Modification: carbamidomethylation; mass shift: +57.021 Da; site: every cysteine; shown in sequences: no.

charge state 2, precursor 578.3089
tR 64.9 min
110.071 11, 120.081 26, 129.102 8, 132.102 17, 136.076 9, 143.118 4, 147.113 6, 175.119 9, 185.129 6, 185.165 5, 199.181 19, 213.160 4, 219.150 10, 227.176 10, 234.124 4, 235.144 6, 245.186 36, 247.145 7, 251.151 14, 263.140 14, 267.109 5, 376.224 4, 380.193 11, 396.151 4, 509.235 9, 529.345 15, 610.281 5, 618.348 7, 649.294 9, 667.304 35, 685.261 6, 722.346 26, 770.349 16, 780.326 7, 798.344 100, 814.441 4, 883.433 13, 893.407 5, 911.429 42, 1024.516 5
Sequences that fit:
  LHEETGMILL (secure, 99%)
Monoisotopic mass: 1154.6005 Da | Intensity explained: 62% | Bonds covered: 8 of 9 | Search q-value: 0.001 | Measured neutral mass: 1154.603 Da | Peptide ends: one end was not made by the enzyme | Order taken from the database: L1-H2
Annotated peaks: 132.10 y1; 245.19 y2; 251.15 b2; 380.19 b3; 509.24 b4; 610.28 b5; 667.30 b6; 798.34 b7; 911.43 b8; 1024.52 b9; 227.18 y2-H2O; 649.29 b6-H2O; 770.35 a7; 883.43 a8; 267.11 HE internal; 396.15 HEE internal; 110.07 imm. H

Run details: Protease used: trypsin. The instrument in this experiment was Orbitrap Exploris 480; ions were fragmented by HCD.